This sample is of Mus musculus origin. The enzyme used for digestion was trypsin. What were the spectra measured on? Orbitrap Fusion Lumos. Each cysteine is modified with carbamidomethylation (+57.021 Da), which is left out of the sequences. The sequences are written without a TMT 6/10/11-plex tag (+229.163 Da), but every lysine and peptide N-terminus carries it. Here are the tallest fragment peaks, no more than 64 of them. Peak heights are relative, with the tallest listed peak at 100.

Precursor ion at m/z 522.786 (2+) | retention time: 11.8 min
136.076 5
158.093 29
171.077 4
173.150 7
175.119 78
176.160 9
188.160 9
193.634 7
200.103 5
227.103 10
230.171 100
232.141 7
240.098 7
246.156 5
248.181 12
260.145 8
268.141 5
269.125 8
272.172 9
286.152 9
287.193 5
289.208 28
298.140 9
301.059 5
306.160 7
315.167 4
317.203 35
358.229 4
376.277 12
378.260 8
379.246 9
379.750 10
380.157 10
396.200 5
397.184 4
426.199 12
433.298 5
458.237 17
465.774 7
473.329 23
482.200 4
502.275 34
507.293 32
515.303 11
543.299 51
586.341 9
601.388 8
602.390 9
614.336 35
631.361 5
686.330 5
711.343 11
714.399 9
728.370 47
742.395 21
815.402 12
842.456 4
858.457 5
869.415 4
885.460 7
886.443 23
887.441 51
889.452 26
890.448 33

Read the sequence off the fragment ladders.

Given a precursor m/z of 522.786 and a charge of 2+, the neutral mass equals 1043.557 Da.

y ions, from the C-terminus, starting at water plus a proton (19.018):
y1 175.119: +156.101 = R
y(n) 502.275: +327.156 = an unassigned stretch
y(n) 728.370: +226.095 = maybe E + P; order not shown
From the end of the y ladder to the whole peptide (MH+): 316.19 = S with the terminal +229.16

b-ion series, N-terminus onward, starting at 1.007 (a proton):
b1 317.203: +316.196 = S with the terminal +229.16
b3 543.299: +226.096 = maybe E + P; order not shown
b4 614.336: +71.037 = A
b5 742.395: +128.059 = Q
MH+ minus water minus the last b ion: 284.16 = maybe Q + R; order not shown

b 742.395 plus y 175.119 differs from the neutral mass plus two protons by 128.06 = Q

That gives S[226.096]AQQR; these steps do not settle the rest.

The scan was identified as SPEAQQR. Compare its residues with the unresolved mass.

- PE: calculated 226.095, observed 226.096
Peptide mass: 1043.556 Da (calculated).

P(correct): 98%
Interpreted peaks: 175.12 -> y1 | 502.28 -> y4 | 728.37 -> y6 | 317.20 -> b1 | 543.30 -> b3 | 614.34 -> b4 | 742.40 -> b5 | 158.09 -> y1-NH3 | 286.15 -> y2-NH3 | 711.34 -> y6-NH3 | 289.21 -> a1 | 515.30 -> a3 | 586.34 -> a4 | 714.40 -> a5 | 298.14 -> int PEA | 426.20 -> int PEAQ | 230.17 -> intact tag